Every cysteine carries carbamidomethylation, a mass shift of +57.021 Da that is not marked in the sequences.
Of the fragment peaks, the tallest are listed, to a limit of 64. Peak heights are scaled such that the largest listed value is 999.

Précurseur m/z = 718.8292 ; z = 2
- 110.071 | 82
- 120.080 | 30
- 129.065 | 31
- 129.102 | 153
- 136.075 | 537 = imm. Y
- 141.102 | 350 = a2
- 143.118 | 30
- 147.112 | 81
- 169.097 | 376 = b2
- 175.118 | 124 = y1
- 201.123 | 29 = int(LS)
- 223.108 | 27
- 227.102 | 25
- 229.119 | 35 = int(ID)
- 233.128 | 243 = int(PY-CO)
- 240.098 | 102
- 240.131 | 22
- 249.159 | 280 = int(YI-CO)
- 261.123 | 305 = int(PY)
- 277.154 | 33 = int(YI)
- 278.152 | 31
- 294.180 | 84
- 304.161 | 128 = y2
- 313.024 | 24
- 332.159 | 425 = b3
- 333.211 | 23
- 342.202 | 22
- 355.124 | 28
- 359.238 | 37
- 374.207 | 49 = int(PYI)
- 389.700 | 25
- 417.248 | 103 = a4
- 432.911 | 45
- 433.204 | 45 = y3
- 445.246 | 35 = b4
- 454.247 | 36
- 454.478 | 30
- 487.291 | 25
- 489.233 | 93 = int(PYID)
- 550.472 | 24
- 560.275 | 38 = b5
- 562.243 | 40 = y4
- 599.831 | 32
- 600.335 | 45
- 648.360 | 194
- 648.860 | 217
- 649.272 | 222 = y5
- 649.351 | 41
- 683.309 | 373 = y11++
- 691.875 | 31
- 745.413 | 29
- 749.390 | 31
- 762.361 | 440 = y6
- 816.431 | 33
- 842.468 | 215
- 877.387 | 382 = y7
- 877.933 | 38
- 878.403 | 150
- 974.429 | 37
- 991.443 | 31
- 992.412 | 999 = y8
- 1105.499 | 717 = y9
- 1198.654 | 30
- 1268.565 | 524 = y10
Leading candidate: APYIDDLSEEQ[+0.9840]R
ID confidence: 99%
Theoretical neutral mass: 1435.6467 Da | Matched intensity: 76% | Bond coverage: 11 of 11 | Protein: Reticulon-1 (RTN1, Q16799) | Measured neutral mass: 1435.644 Da | Stretches of unproven order: none

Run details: The analysed material came from Homo sapiens. Fragmentation by HCD.